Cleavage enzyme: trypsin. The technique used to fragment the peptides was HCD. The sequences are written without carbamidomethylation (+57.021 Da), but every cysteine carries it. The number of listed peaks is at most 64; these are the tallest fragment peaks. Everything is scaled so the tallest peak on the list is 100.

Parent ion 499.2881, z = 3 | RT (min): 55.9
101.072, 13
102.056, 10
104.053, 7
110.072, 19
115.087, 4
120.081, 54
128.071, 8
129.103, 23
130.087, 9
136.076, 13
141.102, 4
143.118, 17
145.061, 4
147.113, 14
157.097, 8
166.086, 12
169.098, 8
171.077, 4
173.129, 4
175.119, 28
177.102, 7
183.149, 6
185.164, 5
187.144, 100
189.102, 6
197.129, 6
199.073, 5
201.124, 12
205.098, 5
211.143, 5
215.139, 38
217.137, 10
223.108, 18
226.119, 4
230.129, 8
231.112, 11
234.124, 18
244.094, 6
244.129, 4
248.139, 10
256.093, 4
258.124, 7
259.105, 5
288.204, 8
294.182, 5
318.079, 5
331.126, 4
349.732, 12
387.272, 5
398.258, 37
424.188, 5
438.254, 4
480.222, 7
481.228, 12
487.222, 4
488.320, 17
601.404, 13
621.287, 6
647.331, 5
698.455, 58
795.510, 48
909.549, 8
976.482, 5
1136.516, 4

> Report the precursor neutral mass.
Subtract 1.00728 from the m/z and multiply the result by 3: 1494.842 Da.

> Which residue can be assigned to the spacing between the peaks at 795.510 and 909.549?
Gap: 114.039 | Match: asparagine (N) | Residue mass: 114.043

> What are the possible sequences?
TLVGSENPPLTVIR (confidence 0.99)

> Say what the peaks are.
mz,ion
102.06,imm(E)
129.10,internal VG-28
145.06,internal GS
157.10,internal VG
173.13,internal TV-28
175.12,y1
183.15,internal PL-28
187.14,a2
197.13,b2-18
201.12,internal TV
211.14,internal PL
215.14,b2
226.12,internal VGS-18
244.09,internal EN
244.13,internal VGS
288.20,y2
331.13,internal SEN
349.73,y6(2+)
387.27,y3
398.26,y7(2+)
488.32,y4
601.40,y5
698.46,y6
795.51,y7
909.55,y8

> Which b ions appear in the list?
b2.

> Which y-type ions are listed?
y1, y2, y3, y4, y5, y6, y7 and y8.